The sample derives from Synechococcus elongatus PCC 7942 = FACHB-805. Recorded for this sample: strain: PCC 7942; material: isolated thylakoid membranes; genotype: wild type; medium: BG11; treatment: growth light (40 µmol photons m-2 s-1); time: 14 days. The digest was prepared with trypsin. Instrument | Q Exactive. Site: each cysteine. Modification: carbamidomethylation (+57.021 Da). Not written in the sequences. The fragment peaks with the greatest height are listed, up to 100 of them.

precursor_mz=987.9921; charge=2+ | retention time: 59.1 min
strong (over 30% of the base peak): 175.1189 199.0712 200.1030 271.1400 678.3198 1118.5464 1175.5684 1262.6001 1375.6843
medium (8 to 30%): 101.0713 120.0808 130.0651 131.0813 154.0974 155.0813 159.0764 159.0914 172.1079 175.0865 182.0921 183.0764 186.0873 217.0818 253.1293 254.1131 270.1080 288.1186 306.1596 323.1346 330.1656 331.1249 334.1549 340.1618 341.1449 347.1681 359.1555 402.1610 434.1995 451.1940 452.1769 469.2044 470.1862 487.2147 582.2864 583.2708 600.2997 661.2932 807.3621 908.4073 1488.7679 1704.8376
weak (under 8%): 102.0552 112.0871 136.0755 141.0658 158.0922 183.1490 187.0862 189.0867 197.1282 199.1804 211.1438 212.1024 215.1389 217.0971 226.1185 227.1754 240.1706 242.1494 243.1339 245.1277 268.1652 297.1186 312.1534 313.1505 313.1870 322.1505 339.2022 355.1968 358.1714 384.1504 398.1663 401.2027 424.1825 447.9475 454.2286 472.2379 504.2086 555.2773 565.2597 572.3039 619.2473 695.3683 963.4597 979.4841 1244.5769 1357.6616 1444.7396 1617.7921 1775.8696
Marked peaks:
175.1189  y1 +R
347.1681  y3 +GD
434.1995  y4 +S
678.3198  y6 +PF
807.3621  y7 +E
908.4073  y8 +T
1118.5464  y10 +PI
1175.5684  y11 +G
1262.6001  y12 +S
1375.6843  y13 +L
1488.7679  y14 +I
1704.8376  y16 +SE
1775.8696  y17 +A
200.1030  b2 +QA
271.1400  b3 +A
358.1714  b4 +S
487.2147  b5 +E
600.2997  b6 +I
158.0922  y1-NH3
661.2932  y6-NH3
1357.6616  y13-H2O
182.0921  b2-H2O
183.0764  b2-NH3
253.1293  b3-H2O
254.1131  b3-NH3
340.1618  b4-H2O
341.1449  b4-NH3
469.2044  b5-H2O
470.1862  b5-NH3
582.2864  b6-H2O
583.2708  b6-NH3
695.3683  b7-H2O
101.0713  a1
172.1079  a2
572.3039  a6
979.4841  parent-NH3++
131.0813  AS-CO internal
141.0658  AS-H2O internal
155.0813  GP internal
159.0764  AS internal
183.1490  PI-CO internal
189.0867  SE-CO internal
197.1282  IT-H2O internal
199.0712  SE-H2O internal
199.1804  IL-CO internal
211.1438  PI internal
215.1389  IT internal
217.0818  SE internal
227.1754  IL internal
243.1339  EI internal
245.1277  PF internal
268.1652  GPI internal
270.1080  ASE-H2O internal
288.1186  ASE internal
312.1534  SEI-H2O internal
330.1656  SEI internal
355.1968  LSGP internal
359.1555  AASE internal
401.2027  ASEI internal
504.2086  PFSGD internal
102.0552  imm(E)
112.0871  imm(R-NH3)
120.0808  imm(F)
Hits:
- QAASEILSGPITEPFSGDR: 0.99
Modifications: none
Elemental formula: C85H135N23O31
Calculated mass: 1973.9694 Da
Precursor error: +0.1 ppm
Explained intensity: 79%
Backbone bonds with an ion: 14 of 18
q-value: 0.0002
Precursor neutral mass: 1973.970 Da
Residues the ladder does not order: Q1-A2, P10-I11, P14-F15, G17-D18